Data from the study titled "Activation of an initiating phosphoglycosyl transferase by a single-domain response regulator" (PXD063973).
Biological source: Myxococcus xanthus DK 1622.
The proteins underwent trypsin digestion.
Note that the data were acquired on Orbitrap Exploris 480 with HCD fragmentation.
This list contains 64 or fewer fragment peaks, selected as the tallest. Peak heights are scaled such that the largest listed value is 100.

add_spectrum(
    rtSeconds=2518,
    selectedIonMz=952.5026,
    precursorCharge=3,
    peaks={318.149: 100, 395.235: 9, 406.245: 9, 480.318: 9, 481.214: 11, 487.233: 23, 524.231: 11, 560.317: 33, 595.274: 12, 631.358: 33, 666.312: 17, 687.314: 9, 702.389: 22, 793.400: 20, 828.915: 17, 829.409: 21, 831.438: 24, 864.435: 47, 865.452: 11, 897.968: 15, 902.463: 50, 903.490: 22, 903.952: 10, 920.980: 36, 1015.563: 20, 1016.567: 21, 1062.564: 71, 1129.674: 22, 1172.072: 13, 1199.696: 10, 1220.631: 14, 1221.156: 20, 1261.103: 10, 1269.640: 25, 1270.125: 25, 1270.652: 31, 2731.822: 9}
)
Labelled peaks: 560.32 -> y5, 631.36 -> y6 +A, 702.39 -> y7 +A, 831.44 -> y8 +E, 902.46 -> y9 +A, 1015.56 -> y10 +L, 1199.70 -> y12 +AL, 1062.56 -> b11, 793.40 -> b16++, 828.92 -> b17++ +A, 864.44 -> b18++ +A, 920.98 -> b19++ +L, 595.27 -> internal PPEEAA, 829.41 -> b17++ 13C, 1016.57 -> y10 13C
Match: DGLAHGGIVELPPEEAAALLAEAAGTNLR, probability 90%
Calculated monoisotopic mass: 2854.4825 Da
Precursor error: +1.2 ppm
Backbone bonds with an ion: 10 of 28
Observed mass: 2854.486 Da
Order taken from the database: D1-L11, P12-A16, G25-R29